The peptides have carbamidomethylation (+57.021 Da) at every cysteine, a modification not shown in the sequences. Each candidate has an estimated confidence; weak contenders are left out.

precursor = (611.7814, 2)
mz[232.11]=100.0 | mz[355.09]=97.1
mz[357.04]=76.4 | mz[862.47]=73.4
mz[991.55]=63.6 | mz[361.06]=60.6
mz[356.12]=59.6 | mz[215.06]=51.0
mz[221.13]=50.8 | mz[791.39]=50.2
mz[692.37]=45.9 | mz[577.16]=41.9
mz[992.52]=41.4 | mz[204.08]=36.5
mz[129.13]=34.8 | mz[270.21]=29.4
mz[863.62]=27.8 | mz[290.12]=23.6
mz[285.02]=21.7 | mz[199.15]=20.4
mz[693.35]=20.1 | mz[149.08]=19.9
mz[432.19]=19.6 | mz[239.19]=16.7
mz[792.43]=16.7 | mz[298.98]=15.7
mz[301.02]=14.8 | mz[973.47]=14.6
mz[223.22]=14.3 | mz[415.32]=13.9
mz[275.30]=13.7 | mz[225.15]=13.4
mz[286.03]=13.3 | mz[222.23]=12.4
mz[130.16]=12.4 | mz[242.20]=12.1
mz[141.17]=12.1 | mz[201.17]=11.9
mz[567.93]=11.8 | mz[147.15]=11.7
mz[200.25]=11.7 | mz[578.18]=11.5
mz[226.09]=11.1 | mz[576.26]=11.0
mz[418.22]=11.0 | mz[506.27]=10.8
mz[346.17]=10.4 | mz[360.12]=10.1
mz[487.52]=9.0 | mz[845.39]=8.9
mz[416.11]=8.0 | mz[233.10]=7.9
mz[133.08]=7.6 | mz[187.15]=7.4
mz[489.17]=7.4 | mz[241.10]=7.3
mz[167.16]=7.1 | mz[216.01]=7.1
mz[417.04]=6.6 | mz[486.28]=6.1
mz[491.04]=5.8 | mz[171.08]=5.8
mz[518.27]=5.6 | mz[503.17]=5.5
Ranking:
  ACEAVDACAKK (0.99)
Modifications: only the fixed ones
Calculated monoisotopic mass: 1221.5482 Da
Precursor mass error: +0.0 ppm
Matched intensity: 49%
Bond coverage: 10 of 10
Measured neutral mass: 1221.548 Da
Identified fragments: 147.15 y1 +K, 275.30 y2 +K, 346.17 y3 +A, 506.27 y4 +C, 577.16 y5 +A, 692.37 y6 +D, 791.39 y7 +V, 862.47 y8 +A, 991.55 y9 +E, 576.26 y10(2+) +C, 232.11 b2 +AC, 361.06 b3 +E, 432.19 b4 +A, 129.13 y1-H2O, 489.17 y4-NH3, 973.47 y9-H2O, 204.08 a2, 503.17 a5, 578.18 y5 iso1, 693.35 y6 iso1, 792.43 y7 iso1, 863.62 y8 iso1, 992.52 y9 iso1

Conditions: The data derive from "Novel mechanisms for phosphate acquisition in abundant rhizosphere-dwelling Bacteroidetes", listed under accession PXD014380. Organism of origin: Flavobacterium sp. 316. The sample: strain: DSM2064 (UW101); treatment: phosphate replete; dose: 1.4 mM KH2PO4; medium: Minimal A medium with glucose. Peptides were generated by digestion with trypsin. What were the spectra measured on? Orbitrap Fusion ETD. The fragment scans are low resolution (about ±0.5 m/z).